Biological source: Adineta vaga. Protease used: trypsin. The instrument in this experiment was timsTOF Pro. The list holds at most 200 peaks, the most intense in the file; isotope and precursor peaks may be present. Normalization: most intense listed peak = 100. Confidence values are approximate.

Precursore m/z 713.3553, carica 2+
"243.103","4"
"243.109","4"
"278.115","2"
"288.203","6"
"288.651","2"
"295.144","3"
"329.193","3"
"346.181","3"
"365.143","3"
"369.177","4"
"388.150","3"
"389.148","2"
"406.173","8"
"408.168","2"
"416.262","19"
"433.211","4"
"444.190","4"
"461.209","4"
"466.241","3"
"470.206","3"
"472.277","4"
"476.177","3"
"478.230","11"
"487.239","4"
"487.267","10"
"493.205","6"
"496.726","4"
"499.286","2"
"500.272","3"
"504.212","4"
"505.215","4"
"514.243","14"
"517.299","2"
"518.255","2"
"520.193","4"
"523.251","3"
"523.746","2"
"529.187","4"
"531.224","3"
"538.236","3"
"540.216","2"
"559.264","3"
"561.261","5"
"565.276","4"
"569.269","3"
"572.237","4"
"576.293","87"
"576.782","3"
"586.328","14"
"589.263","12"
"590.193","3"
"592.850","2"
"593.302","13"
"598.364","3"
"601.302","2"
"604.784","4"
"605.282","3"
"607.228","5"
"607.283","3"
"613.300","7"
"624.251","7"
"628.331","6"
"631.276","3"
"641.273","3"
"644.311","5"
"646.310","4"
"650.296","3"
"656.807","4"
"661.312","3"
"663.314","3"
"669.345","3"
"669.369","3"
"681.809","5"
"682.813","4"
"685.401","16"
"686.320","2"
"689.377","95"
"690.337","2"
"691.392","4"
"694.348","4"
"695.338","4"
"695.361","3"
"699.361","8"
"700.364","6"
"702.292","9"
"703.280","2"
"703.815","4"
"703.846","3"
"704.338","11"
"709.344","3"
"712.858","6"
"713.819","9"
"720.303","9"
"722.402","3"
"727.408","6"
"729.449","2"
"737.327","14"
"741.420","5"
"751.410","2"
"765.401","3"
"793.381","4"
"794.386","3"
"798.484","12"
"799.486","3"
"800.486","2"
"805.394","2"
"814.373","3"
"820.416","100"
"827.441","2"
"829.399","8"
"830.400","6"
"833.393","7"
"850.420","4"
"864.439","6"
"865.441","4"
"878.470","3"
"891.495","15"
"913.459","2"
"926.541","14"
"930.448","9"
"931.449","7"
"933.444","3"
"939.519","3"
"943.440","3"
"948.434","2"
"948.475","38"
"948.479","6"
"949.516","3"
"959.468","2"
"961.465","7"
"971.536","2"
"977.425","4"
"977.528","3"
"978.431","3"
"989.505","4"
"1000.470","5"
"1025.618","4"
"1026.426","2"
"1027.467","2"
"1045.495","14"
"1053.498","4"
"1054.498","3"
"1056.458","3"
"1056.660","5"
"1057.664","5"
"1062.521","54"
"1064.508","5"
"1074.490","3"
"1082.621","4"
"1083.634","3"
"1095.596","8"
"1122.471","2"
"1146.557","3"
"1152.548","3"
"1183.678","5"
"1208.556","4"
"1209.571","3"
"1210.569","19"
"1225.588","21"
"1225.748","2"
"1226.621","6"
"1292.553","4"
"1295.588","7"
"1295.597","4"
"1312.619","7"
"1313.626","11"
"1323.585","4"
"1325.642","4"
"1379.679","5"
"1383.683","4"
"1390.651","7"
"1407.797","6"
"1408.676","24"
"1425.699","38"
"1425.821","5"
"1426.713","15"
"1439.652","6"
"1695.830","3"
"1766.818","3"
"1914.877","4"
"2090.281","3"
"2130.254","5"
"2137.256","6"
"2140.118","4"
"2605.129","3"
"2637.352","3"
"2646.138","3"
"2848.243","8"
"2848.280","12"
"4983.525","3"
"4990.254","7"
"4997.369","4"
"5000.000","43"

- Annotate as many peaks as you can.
  288.203: y2 +IR, 416.262: y4 +GA, 576.293: y5 +C[Carbamidomethyl], 689.377: y6 +I, 820.416: y7 +M, 948.475: y8 +Q, 1062.521: y9 +N, 1225.588: y10 +Y, 613.300: y10++, 1312.619: y11 +S, 656.807: y11++, 478.230: b4, 737.327: b6 +QM, 850.420: b7 +I, 559.264: y5-NH3, 1045.495: y9-NH3, 523.251: y9-NH3++, 1208.556: y10-NH3, 604.784: y10-NH3++, 1295.588: y11-NH3, 346.181: b3-H2O, 461.209: b4-NH3, 589.263: b5-NH3, 720.303: b6-NH3, 833.393: b7-NH3, 1425.699: prec, 243.109: internal-NQ, 278.115: internal-YN, 365.143: internal-SYN, 406.173: internal-YNQ, 493.205: internal-SYNQ, 605.282: y10-NH3++ isotope, 1426.713: prec isotope

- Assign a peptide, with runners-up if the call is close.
  LSYNQMIC[Carbamidomethyl]GAIR [secure]

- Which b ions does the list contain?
  b4, b6 and b7.